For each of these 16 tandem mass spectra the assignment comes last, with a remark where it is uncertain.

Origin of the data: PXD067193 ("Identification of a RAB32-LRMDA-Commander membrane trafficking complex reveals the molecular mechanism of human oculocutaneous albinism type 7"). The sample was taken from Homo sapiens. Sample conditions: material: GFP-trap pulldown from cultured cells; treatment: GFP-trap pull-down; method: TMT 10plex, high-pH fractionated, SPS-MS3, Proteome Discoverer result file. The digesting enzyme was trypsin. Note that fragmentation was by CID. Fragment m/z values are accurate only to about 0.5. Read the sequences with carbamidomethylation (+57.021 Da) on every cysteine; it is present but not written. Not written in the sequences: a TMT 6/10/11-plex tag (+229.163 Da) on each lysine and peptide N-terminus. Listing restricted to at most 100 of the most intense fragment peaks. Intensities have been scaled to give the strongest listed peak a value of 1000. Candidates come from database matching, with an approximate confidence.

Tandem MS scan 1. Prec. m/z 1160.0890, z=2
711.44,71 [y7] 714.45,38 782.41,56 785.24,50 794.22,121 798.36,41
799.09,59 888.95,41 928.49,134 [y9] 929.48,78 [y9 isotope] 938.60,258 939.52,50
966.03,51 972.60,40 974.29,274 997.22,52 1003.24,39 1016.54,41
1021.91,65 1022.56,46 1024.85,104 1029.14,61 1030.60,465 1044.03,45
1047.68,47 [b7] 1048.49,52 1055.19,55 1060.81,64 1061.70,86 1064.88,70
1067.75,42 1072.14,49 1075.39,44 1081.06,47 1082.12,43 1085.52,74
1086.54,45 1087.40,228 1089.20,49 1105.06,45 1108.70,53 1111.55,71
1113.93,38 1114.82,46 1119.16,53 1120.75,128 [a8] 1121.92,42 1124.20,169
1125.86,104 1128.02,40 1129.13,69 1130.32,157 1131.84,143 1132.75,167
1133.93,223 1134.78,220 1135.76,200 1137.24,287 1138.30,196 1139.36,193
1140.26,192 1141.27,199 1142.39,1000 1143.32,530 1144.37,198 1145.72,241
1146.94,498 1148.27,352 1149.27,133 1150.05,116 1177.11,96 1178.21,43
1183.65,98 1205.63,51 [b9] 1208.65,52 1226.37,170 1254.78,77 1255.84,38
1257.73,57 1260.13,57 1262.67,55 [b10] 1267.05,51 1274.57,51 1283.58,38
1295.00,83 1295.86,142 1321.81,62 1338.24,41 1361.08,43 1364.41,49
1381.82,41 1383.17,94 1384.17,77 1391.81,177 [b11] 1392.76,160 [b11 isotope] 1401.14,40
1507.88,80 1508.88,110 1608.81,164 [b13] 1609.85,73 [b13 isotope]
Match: FTTPIEETGGEGCPAVALIQ, probability 90%
Elemental formula: C99[13C]4H164N23[15N]O34S; Cleavages seen: 5 of 19; Measured neutral mass: 2318.163 Da

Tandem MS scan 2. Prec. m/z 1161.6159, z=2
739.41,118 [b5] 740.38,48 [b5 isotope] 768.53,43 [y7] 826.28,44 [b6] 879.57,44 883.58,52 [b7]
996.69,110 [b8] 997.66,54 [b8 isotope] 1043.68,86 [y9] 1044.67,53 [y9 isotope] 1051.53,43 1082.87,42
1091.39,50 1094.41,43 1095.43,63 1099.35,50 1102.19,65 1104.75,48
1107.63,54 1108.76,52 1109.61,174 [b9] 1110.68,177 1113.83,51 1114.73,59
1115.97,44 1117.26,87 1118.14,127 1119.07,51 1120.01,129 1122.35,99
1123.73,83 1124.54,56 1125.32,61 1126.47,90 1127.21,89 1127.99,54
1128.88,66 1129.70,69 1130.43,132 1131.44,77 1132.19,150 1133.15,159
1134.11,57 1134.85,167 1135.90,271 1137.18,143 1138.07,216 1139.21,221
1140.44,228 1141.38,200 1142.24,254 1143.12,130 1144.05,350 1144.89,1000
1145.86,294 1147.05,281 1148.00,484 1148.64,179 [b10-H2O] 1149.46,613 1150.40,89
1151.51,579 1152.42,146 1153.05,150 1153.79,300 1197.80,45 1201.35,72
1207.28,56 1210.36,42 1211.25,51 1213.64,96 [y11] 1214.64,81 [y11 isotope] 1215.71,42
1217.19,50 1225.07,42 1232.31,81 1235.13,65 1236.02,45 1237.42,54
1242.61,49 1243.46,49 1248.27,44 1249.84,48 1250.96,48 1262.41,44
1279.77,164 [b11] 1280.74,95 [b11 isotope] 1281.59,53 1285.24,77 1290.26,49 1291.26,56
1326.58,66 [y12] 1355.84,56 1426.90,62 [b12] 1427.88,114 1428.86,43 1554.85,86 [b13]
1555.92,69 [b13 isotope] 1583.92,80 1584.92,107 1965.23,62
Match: EPAPDSGLLGLFQGQNSLLH, probability 90%
Elemental formula: C101[13C]4H165N26[15N]O32; Cleavages seen: 8 of 19; Measured neutral mass: 2321.217 Da

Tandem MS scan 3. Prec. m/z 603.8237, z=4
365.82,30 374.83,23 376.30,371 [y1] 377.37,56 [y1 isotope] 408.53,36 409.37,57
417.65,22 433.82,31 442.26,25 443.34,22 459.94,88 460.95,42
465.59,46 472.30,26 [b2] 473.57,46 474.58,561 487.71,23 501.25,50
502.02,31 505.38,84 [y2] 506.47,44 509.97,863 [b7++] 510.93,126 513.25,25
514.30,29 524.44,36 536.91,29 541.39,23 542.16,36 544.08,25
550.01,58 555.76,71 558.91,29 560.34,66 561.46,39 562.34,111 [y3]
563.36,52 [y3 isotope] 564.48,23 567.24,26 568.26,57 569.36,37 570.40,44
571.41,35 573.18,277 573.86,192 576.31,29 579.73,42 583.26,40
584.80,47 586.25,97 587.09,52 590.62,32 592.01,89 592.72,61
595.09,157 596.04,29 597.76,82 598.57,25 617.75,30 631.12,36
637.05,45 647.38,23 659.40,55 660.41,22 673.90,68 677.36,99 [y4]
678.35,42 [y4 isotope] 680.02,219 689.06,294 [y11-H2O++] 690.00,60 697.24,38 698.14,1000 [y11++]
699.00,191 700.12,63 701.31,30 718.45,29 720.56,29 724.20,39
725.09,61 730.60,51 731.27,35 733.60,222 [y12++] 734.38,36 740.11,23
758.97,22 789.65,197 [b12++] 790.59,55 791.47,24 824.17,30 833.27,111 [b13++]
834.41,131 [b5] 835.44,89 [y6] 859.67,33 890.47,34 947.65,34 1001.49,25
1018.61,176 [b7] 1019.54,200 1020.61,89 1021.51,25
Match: EIFTNLAPFSEVSADGEK, probability 99%
Elemental formula: C103[13C]8H172N22[15N]2O35; Cleavages seen: 10 of 17; Measured neutral mass: 2411.266 Da

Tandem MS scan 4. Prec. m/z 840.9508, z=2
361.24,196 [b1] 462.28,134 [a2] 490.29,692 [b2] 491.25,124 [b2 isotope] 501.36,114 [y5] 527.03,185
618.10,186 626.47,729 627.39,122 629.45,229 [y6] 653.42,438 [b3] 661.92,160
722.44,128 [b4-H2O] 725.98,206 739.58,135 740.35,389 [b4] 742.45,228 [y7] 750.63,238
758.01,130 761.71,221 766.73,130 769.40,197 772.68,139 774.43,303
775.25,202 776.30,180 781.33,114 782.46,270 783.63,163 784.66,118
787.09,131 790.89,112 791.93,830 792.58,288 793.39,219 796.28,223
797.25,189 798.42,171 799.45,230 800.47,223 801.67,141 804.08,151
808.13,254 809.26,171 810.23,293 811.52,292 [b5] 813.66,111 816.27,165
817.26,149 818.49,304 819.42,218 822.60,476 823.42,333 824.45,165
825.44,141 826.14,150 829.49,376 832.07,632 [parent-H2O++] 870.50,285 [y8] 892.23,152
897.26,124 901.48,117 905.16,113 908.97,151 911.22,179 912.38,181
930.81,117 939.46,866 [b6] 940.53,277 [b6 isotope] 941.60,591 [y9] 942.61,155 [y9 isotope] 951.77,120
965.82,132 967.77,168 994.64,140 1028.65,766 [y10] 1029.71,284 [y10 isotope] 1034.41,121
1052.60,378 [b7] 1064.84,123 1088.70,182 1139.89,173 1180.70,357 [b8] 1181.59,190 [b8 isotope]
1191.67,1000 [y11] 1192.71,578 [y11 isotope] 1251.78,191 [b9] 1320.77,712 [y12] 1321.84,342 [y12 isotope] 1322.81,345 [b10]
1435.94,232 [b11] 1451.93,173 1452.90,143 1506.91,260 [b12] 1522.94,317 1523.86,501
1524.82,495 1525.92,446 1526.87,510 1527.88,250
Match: MEYSAQLQAALAR, probability 99%
Elemental formula: C70[13C]4H122N19[15N]O22S; Cleavages seen: 12 of 12; Measured neutral mass: 1679.887 Da

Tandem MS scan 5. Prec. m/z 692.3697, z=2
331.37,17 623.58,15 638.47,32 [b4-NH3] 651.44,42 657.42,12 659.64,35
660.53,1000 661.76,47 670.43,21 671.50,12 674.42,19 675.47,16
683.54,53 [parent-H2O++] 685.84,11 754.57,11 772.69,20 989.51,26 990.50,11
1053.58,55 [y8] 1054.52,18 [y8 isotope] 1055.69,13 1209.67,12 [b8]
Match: TPVQM[+15.9949]MYLR, probability 50%; or TPVQMM[+15.9949]YLR, probability 40%
Too few site-determining ions to place the modification firmly.
Measured neutral mass: 1382.725 Da

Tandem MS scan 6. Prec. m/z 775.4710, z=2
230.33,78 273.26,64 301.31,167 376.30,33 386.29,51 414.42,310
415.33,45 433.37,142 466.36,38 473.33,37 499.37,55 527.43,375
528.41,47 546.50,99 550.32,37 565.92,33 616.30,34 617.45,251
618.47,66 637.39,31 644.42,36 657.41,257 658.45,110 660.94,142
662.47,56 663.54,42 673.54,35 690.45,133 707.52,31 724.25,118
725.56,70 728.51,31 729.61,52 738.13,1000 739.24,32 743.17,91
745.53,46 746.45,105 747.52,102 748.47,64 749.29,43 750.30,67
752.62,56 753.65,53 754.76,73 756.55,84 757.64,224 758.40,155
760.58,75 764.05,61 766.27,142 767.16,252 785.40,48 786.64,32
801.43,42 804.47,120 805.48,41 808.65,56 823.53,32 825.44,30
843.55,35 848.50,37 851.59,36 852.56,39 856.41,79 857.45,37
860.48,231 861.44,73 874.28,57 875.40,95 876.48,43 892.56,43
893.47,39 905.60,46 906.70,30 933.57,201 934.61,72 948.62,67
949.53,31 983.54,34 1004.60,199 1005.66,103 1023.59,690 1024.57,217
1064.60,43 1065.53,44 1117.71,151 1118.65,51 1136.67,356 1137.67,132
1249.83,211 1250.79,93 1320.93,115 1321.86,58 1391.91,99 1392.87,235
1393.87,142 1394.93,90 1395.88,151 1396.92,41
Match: no peptide assigned
Measured neutral mass: 1548.927 Da

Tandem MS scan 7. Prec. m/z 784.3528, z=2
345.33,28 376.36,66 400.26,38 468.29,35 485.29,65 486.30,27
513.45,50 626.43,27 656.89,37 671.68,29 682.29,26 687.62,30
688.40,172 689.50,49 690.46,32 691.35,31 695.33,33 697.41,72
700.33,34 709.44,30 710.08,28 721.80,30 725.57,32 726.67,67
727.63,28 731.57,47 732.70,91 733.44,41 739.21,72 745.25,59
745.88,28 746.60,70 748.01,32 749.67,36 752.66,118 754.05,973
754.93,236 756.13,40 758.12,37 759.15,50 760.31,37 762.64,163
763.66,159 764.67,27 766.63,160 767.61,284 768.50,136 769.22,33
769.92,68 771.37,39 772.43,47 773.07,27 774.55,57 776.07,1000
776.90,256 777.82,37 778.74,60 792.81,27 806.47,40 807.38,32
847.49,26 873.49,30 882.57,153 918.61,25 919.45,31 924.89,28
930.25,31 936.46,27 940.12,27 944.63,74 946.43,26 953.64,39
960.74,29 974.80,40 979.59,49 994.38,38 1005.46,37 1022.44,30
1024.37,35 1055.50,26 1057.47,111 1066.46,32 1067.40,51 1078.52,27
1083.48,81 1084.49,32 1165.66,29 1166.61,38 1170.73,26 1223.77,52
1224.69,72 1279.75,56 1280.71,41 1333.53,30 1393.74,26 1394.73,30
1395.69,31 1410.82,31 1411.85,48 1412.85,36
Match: not identified
Measured neutral mass: 1566.691 Da

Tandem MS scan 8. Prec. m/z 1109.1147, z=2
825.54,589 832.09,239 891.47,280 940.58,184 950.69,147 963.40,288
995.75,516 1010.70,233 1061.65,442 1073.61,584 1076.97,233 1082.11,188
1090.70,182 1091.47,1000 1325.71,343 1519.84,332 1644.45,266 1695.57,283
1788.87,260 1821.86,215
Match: no confident match
Measured neutral mass: 2216.215 Da

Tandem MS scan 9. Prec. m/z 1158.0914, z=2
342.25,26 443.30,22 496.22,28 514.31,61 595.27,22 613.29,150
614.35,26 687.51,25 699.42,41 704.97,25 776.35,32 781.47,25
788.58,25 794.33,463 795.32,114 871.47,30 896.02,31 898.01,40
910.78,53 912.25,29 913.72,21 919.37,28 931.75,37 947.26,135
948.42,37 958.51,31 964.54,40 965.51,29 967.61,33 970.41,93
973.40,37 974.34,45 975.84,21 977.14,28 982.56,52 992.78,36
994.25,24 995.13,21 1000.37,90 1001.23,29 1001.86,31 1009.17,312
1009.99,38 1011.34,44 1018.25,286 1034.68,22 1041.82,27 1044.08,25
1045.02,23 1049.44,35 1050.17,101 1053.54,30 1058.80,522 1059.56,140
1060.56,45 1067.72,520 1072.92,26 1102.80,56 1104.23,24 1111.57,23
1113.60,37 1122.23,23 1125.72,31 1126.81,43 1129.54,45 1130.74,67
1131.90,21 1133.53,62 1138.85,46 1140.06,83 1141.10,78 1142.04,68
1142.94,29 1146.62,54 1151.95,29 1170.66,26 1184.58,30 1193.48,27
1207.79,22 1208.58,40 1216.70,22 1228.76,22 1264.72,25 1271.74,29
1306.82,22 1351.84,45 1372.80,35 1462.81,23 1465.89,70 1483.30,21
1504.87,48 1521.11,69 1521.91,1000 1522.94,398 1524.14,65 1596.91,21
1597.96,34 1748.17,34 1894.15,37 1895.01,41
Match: unidentified
Measured neutral mass: 2314.168 Da

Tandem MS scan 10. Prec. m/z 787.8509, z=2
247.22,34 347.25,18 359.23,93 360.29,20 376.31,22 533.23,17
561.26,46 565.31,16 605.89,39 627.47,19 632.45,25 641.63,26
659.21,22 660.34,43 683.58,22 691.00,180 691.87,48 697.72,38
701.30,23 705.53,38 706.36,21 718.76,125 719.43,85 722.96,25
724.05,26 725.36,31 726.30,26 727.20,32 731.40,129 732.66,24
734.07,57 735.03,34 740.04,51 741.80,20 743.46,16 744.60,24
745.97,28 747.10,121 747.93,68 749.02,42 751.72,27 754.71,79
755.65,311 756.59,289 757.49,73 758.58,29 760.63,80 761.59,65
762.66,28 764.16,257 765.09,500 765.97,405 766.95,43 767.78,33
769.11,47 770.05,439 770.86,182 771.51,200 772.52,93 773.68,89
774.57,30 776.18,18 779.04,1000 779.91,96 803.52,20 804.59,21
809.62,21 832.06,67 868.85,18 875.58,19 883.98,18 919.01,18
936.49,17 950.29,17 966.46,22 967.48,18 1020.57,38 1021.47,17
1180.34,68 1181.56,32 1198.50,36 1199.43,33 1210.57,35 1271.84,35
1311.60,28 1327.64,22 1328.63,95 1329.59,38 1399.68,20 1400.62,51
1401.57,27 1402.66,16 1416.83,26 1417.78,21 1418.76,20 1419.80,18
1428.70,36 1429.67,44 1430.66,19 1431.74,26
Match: unidentified
Measured neutral mass: 1573.687 Da

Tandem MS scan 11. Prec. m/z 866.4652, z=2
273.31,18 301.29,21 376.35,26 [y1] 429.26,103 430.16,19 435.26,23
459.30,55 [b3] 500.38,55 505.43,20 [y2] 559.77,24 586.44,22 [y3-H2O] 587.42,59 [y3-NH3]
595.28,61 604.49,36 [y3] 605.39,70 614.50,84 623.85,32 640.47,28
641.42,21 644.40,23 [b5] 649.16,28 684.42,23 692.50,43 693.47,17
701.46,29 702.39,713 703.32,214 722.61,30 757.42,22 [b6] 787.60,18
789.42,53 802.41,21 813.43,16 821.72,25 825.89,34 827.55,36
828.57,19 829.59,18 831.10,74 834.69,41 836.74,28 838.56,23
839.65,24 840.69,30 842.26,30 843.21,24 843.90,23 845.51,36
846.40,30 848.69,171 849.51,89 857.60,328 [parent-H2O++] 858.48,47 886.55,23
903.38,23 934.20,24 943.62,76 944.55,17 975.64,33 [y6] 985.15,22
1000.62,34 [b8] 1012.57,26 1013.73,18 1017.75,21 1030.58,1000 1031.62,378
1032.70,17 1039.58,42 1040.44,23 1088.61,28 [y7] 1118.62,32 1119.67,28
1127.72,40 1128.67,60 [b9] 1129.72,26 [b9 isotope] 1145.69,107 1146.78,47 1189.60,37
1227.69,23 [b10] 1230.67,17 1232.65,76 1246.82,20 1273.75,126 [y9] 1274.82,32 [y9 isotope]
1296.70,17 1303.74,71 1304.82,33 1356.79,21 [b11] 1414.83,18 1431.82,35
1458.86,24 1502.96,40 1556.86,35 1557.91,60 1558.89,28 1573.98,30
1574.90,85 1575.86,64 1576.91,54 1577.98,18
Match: GGDGQINEQVEK, probability 45%
Measured neutral mass: 1730.916 Da

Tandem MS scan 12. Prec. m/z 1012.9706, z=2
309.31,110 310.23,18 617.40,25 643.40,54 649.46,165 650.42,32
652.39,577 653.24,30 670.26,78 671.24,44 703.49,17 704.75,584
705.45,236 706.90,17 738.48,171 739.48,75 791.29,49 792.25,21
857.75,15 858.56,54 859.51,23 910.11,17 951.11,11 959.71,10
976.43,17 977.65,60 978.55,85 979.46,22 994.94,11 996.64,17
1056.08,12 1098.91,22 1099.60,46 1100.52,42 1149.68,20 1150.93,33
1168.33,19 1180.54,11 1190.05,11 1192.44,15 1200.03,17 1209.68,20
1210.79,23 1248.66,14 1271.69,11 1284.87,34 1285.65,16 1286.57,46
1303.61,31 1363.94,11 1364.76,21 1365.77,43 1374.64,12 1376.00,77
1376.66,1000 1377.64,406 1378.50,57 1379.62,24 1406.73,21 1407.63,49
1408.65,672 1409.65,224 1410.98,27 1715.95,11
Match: unassigned
Measured neutral mass: 2023.927 Da

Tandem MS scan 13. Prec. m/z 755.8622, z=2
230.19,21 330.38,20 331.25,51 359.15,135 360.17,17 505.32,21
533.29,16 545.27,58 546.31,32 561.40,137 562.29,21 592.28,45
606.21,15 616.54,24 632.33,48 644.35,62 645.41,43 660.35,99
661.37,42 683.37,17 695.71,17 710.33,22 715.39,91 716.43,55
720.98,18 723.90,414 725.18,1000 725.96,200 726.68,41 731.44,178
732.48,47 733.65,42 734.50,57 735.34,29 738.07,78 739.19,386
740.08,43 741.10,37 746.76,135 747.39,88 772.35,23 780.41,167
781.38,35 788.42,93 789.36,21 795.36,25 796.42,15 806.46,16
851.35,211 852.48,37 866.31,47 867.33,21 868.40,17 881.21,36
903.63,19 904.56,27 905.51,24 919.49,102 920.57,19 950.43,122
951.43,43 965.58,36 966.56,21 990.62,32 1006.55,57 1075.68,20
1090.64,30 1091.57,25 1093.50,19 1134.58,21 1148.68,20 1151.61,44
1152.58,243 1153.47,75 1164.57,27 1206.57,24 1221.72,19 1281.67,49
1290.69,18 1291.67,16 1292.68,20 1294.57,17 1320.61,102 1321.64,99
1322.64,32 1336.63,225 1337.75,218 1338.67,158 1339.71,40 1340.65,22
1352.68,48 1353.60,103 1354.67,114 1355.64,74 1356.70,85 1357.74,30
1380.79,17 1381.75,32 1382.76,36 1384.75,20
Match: none found
Measured neutral mass: 1509.710 Da

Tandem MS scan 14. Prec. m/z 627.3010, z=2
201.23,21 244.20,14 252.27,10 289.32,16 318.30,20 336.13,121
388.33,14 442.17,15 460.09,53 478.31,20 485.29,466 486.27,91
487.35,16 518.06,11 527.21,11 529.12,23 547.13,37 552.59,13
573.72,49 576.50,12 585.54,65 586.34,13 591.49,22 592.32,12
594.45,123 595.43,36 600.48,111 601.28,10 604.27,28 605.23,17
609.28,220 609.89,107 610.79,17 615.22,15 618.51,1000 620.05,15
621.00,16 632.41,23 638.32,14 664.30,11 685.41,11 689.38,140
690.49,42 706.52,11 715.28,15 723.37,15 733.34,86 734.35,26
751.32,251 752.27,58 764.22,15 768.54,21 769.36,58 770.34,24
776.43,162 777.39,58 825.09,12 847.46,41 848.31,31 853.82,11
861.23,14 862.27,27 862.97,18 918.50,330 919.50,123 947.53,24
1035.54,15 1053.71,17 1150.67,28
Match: unassigned
Measured neutral mass: 1252.587 Da

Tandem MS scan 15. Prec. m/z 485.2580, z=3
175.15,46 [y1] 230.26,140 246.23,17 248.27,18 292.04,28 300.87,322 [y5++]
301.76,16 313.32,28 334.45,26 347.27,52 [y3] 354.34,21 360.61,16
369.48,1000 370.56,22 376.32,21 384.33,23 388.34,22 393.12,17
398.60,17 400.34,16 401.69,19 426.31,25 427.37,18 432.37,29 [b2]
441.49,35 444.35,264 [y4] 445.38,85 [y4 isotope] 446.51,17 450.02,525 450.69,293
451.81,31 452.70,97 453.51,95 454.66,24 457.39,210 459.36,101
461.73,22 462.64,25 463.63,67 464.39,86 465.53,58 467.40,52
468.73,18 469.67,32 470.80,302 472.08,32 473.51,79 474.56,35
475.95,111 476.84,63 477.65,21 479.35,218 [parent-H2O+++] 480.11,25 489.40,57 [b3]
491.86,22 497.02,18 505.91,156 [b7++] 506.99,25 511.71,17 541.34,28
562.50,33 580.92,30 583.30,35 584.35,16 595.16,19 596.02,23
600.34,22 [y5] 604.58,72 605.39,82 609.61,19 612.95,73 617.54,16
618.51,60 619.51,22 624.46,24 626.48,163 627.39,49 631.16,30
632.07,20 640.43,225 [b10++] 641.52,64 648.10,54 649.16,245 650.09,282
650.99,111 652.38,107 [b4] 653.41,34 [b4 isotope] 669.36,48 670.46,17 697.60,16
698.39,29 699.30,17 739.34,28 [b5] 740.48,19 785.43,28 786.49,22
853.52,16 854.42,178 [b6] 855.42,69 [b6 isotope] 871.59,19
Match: TTGYSDRPTAR, probability 99%
Elemental formula: C58[13C]4H101N18[15N]O21; Cleavages seen: 8 of 10; Measured neutral mass: 1452.752 Da

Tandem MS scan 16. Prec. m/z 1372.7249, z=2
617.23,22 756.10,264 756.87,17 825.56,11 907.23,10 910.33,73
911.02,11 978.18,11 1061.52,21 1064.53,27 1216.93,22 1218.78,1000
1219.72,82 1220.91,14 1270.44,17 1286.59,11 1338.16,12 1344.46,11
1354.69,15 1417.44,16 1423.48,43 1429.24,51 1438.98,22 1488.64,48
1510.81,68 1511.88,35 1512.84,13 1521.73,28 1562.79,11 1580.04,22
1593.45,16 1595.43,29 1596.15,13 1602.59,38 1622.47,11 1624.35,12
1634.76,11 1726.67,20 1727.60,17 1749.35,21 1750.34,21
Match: none found
Measured neutral mass: 2743.435 Da